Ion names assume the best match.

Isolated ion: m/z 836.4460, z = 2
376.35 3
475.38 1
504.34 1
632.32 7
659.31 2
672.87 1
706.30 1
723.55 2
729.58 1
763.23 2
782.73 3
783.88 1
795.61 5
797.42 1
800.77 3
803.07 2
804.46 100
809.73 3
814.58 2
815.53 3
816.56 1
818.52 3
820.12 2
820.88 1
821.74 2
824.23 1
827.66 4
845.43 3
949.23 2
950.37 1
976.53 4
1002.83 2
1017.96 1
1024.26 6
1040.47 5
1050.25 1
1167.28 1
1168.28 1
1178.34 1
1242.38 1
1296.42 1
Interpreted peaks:
* 376.35 = y1
* 1040.47 = y6
* 632.32 = b4
* 763.23 = b5
Interpretation: (tmt)-SISDMWTM(ox)VK(tmt), probability 90%
PTMs: a TMT 6/10/11-plex tag on the N-terminus, oxidation on M8 and a TMT 6/10/11-plex tag on K10
Mass error: -0.2 ppm
Share of listed intensity explained: 9%
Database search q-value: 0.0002
Order not fixed by the main ion series: S1-D4, W6-V9

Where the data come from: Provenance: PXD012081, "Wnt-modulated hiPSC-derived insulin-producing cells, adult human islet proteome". The origin of the sample is Homo sapiens. Experimental condition: run type: fraction series; material: hiPSC-derived pancreatic endocrine cells and adult pancreatic islets (mixed in TMT pool); extract: basic pH reversed-phase peptide fraction. Protease for the digest: trypsin. MS/MS on Orbitrap Fusion, fragmentation by CID. Low-resolution MS/MS; allow 0.5 m/z on fragment masses.